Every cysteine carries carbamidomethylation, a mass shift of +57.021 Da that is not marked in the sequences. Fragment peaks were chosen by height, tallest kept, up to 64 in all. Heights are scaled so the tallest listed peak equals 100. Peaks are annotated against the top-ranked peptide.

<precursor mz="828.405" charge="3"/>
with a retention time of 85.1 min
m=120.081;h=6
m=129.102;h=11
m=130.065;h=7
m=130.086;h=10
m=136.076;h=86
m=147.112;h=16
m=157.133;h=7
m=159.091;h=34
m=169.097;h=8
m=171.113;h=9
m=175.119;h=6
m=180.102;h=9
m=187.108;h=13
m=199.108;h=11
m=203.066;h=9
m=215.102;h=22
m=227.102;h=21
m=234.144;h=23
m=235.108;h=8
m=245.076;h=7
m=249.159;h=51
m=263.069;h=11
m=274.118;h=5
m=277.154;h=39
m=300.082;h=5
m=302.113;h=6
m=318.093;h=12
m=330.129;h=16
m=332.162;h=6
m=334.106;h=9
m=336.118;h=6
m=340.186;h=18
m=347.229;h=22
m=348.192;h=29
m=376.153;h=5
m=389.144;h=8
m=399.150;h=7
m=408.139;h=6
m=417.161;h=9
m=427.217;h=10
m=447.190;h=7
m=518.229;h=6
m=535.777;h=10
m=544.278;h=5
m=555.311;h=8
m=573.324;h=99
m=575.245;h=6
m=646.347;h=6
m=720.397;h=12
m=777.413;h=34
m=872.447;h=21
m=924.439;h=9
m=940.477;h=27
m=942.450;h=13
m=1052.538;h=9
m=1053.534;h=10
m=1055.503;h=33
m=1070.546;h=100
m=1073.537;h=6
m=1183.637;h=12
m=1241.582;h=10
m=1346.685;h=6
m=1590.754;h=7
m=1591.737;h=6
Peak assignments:
y1 +K 147.112
y5 646.347
y7 +PE 872.447
y9 +PT 1070.546
y9²⁺ 535.777
y10 +I 1183.637
y11 +Y 1346.685
y13 +DE 1590.754
b2 +IY 277.154
b3 +A 348.192
y1-H2O 129.102
y1-NH3 130.086
y9-H2O 1052.538
a2 249.159
ALM(+15.99) internal 332.162
M(+15.99)DA internal 334.106
LM(+15.99)D internal 376.153
DEY internal 408.139
ALM(+15.99)D internal 447.190
Imm-Y 136.076
y9-H2O+i 1053.534
Call: IYALM(+15.99)DAVDEYIPTPERDVEK [fairly confident]
Monoisotopic mass: 2482.1938 Da
Cleavages seen: 9 of 20
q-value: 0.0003
Source protein: Elongation factor Tu, chloroplastic (tufA, A0T0K6)
Position in protein: 199-219
Measured neutral mass: 2482.193 Da
Order not fixed by the main ion series: I1-Y2, L4-V8, D9-E10, P13-T14, P15-E16, R17-E20
Another precursor seems to contribute: VDDSWDYGFPELSK, charge 2, m/z 829.37; its peaks: b2 215.102, y2 234.144, b3 330.129, y3 347.229, b4 417.161, y5 573.324, y7 777.413, y8 940.477, y9 1055.503, y10 1241.582

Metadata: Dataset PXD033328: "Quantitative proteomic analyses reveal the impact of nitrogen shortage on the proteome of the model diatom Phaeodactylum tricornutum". The sample originates from Phaeodactylum tricornutum. The sample: strain: Pt1 CCMP2561; material: cells; time: 7 days. Digest: trypsin. Precursors were fragmented using HCD; instrument: Q Exactive HF.